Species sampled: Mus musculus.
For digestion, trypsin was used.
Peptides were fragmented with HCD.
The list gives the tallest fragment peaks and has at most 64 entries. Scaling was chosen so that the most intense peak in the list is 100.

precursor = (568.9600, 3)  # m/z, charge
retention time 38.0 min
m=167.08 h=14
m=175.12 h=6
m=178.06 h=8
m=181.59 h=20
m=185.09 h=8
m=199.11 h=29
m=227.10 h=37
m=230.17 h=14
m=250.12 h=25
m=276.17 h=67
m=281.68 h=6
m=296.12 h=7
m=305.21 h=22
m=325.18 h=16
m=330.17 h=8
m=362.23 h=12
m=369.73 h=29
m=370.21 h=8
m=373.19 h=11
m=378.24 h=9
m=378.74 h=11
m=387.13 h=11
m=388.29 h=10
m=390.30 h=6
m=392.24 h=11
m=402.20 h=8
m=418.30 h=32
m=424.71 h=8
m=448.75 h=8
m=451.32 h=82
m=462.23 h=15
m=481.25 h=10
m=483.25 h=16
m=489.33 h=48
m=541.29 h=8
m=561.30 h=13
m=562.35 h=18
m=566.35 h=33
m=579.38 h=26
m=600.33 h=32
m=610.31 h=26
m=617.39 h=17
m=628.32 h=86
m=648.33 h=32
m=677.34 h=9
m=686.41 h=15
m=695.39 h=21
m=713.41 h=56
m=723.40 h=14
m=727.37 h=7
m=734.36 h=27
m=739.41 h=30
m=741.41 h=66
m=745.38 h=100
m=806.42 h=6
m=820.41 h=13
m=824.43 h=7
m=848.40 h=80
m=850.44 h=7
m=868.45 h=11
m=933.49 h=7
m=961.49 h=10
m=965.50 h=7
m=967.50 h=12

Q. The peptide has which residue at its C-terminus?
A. It is lysine (K).

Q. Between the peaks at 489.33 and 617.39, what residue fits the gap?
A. For a gap of 128.06, the match is glutamine (Q), with residue mass 128.06.

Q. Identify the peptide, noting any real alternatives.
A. [+304.2071]-LAQS[+79.9663]PEEDK[+304.2071]
Match confidence: very high, 99%
Alternatives: none

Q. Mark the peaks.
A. 305.21 = intact tag, 390.30 = a1, 418.30 = b1, 451.32 = y1, 489.33 = b2, 566.35 = y2, 617.39 = b3, 686.41 = b4-H3PO4, 695.39 = y3, 806.42 = y4-H2O, 824.43 = y4

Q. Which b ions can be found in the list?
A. b1, b2 and b3.

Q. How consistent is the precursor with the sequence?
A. The expected m/z is 568.9616, making the error -2.7 ppm.